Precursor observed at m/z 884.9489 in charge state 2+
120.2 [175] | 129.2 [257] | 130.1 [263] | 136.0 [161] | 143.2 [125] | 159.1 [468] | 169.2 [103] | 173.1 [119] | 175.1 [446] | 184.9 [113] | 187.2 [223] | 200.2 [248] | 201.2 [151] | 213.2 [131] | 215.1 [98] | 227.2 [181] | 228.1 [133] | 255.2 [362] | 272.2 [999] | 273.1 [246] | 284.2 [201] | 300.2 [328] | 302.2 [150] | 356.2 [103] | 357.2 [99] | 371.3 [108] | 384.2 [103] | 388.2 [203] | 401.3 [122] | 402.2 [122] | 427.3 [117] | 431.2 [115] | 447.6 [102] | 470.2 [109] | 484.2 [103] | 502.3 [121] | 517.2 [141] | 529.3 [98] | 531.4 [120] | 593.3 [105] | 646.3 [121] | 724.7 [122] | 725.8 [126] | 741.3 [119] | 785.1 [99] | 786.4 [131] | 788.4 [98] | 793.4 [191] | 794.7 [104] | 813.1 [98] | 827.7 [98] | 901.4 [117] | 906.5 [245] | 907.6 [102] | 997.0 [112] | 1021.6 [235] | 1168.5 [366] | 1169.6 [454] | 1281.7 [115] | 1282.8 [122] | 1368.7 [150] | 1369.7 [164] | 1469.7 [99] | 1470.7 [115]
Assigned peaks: 175.1 -> y1, 388.2 -> y3, 517.2 -> y4, 646.3 -> y5, 793.4 -> y6, 906.5 -> y7, 1021.6 -> y8, 1168.5 -> y9, 1281.7 -> y10, 1368.7 -> y11, 1469.7 -> y12, 300.2 -> b2, 401.3 -> b3, 371.3 -> y3-17, 470.2 -> b4-18, 272.2 -> a2, 120.2 -> F immonium, 907.6 -> y7 iso1
Best match: WITSIFDLFEENVR
Certainty: confident
Modifications: none; Molecular formula: C83H121N19O24; Theoretical neutral mass: 1767.8832 Da; Precursor error: +0.0 ppm; Matched intensity: 37%; Cleavages seen: 11 of 13; Precursor neutral mass: 1767.883 Da; Order not fixed by the main ion series: W1-I2, N12-V13

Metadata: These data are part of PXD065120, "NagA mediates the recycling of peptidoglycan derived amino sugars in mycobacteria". The material is from Mycolicibacterium smegmatis. Sample conditions: material: whole cells; medium: Middlebrook 7H9; time: mid-exponential phase (OD600 0.8); genotype: wild type. The protein sample was treated with trypsin for digestion. The mass spectrometer used for acquisition was Orbitrap Fusion. Fragment m/z values are accurate only to about 0.5.